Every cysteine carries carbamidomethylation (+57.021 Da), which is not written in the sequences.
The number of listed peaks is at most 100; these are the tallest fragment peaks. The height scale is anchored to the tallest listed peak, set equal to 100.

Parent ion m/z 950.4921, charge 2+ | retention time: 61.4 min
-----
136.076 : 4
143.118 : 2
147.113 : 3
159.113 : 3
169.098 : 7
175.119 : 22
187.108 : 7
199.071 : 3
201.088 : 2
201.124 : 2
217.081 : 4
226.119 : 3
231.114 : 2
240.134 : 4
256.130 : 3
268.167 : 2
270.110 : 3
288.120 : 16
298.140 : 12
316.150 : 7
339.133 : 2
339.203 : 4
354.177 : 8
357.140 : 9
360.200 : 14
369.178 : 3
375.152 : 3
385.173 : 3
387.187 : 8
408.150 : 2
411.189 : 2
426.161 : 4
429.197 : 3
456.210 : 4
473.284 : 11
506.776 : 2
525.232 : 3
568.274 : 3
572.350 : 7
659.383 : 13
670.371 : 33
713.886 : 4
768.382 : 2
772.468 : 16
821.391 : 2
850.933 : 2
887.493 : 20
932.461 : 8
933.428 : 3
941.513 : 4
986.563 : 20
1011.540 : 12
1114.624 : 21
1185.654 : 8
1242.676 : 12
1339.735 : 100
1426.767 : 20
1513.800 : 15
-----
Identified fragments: 175.119 y1, 360.200 y3, 473.284 y4, 572.350 y5, 659.383 y6, 772.468 y7, 887.493 y8, 986.563 y9, 1114.624 y10, 1185.654 y11, 1242.676 y12, 1339.735 y13, 670.371 y13 2+, 1426.767 y14, 713.886 y14 2+, 1513.800 y15, 187.108 b2, 316.150 b3, 387.187 b4, 169.098 b2-H2O, 298.140 b3-H2O, 369.178 b4-H2O, 456.210 b5-H2O, 159.113 a2, 199.071 internal-SE-H2O, 201.088 internal-EA, 201.124 internal-LS, 217.081 internal-SE, 226.119 internal-PGA, 270.110 internal-SEA-H2O, 288.120 internal-SEA, 354.177 internal-PGAQ, 375.152 internal-SEAS, 568.274 internal-PGAQVD
Rank 1: VSEASSPGAQVDLSVLGQR
Est. probability: 99%
PTMs: none; Error: -0.1 ppm; Matched intensity: 83%; Cleavages seen: 16 of 18; Measured neutral mass: 1898.970 Da

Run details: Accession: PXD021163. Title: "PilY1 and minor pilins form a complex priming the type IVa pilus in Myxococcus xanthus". Biological source: Myxococcus xanthus DK 1622. The protein sample was treated with trypsin for digestion. The mass spectrometer used for acquisition was Q Exactive.